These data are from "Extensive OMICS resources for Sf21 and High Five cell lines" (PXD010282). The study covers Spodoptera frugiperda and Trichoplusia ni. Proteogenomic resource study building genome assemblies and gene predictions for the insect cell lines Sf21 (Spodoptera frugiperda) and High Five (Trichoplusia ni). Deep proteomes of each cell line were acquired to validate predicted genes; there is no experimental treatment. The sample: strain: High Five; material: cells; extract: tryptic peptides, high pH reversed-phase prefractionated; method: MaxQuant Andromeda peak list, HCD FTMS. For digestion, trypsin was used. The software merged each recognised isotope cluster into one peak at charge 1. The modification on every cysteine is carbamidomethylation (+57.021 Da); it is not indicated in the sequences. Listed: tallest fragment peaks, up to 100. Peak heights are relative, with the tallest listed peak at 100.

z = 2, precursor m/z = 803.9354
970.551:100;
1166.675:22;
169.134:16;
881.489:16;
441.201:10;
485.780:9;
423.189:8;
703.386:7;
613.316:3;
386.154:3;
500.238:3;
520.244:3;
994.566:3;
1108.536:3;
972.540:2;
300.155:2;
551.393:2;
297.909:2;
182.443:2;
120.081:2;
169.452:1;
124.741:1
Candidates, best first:
#1 (pyro)-QVETPVPGLGLMGGLR (prob. 0.60)
Observed mass: 1605.856 Da
Ions assigned:
423.189 → b4-H2O
441.201 → b4
485.780 → y10 2+
520.244 → b5-H2O
703.386 → y7
970.551 → y10
1166.675 → y12